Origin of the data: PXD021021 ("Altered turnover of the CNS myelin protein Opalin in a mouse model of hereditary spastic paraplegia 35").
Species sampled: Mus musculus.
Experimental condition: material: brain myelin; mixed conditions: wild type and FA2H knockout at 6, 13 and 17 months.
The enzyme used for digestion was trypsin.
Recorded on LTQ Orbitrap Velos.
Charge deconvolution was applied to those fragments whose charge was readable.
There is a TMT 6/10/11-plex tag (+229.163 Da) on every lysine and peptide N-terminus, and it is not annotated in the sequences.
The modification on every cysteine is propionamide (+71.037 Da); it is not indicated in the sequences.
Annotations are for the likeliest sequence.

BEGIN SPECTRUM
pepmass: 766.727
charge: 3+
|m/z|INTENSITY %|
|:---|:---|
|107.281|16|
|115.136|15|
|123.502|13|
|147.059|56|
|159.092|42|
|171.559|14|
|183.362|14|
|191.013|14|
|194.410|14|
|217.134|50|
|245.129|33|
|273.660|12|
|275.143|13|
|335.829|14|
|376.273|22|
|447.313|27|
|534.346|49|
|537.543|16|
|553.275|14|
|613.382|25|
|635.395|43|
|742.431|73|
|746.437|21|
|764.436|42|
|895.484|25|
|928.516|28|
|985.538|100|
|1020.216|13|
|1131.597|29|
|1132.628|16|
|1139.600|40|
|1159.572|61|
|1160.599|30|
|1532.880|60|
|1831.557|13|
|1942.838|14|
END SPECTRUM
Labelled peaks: 159.092 immonium W | 217.134 internal PF-CO | 245.129 internal PF | 376.273 y1 | 447.313 y2 | 534.346 y3 | 613.382 b4 | 635.395 y4 | 742.431 b5 | 746.437 y5-H2O | 764.436 y5 | 895.484 y6 | 928.516 b6 | 985.538 b7 | 1139.600 y8 | 1159.572 b8
Best candidate: ALAQEWGCPFMETSAK
How sure: 99%
Mods: only the fixed ones
Elemental formula: C97[13C]8H162N22[15N]2O29S2
Monoisotopic mass: 2297.1590 Da
Explained intensity: 63%
Backbone bonds with an ion: 11 of 15
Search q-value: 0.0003
Species: Mus musculus
Precursor neutral mass: 2297.159 Da
Order not fixed by the main ion series: A1-Q4, P9-F10